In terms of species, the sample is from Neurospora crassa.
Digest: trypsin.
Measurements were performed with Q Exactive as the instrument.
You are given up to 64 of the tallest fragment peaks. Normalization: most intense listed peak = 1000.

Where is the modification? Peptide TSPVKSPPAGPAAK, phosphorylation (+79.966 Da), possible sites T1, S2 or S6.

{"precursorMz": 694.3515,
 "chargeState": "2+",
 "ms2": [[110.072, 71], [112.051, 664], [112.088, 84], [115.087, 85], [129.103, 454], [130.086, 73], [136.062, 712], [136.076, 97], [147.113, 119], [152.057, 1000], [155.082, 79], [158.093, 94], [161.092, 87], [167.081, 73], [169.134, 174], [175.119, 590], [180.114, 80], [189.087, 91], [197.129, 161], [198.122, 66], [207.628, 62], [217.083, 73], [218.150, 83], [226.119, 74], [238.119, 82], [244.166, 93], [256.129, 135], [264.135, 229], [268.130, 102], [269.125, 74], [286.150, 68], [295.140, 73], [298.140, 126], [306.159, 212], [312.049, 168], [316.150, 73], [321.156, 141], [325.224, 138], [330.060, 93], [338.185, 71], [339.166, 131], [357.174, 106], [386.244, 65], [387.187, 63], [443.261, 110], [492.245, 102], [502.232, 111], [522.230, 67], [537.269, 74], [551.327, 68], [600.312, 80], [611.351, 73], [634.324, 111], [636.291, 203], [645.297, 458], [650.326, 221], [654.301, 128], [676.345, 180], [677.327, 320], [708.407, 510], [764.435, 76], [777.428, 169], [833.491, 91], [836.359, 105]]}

When tested against b2 at 189.087 and y12²⁺ at 600.312, the placement at S6 holds and the placement at S2 does not. Judged by b2 at 189.087 and y12²⁺ at 600.312, the fit is to S6 and not to T1. Site assignment: S6 (TSPVKS[+79.9663]PPAGPAAK).

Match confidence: 99%
Matched peaks:
129.103 y1-H2O
130.086 y1-NH3
147.113 y1
161.092 a2
189.087 b2
218.150 y2
268.130 b3-H2O
386.244 y4
443.261 y5
551.327 y12-H3PO4²⁺
600.312 y12²⁺
611.351 y7
708.407 y8
777.428 y9-H3PO4